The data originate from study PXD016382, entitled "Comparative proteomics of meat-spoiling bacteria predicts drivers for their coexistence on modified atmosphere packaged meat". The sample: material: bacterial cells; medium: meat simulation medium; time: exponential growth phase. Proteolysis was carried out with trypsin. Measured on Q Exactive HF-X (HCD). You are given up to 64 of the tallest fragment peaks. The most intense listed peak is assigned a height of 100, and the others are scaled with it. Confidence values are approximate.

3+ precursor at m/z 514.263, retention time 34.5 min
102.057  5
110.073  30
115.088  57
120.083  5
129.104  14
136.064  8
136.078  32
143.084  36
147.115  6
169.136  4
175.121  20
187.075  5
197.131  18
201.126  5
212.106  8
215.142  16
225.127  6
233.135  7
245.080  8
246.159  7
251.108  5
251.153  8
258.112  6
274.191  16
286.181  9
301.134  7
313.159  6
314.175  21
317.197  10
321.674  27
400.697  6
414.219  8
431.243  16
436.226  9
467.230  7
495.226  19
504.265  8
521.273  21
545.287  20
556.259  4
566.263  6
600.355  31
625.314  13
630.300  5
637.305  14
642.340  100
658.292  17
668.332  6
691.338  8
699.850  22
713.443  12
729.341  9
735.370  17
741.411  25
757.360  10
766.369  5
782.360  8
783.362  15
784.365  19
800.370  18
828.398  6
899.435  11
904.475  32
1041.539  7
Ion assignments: 102.057 E immonium | 110.073 H immonium | 115.088 a2+ | 136.078 Y immonium | 143.084 b2+ | 169.136 VP-CO internal | 175.121 y1+ | 187.075 AD internal | 197.131 VP internal | 212.106 PN internal | 245.080 DE internal | 246.159 y2+ | 251.153 LH internal | 258.112 b3+ | 301.134 HY internal | 313.159 y6-NH3++ | 317.197 y3+ | 321.674 y6++ | 414.219 y4-NH3+ | 431.243 y4+ | 495.226 DELH internal | 521.273 y9++ | 545.287 y5+ | 625.314 y6-NH3+ | 637.305 b6+ | 642.340 y6+ | 691.338 y12-NH3++ | 699.850 y12++ | 735.370 y13++ | 741.411 y7+ | 782.360 b7-H2O+ | 800.370 b7+ | 899.435 b8+ | 904.475 y8+ | 1041.539 y9+
Possible identities:
1) AADELHYVPNNAAR, high
Mods: none
Chemical formula: C66H101N21O22
Calculated mass: 1539.7430 Da
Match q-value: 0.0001
Stretches of unproven order: E4-L5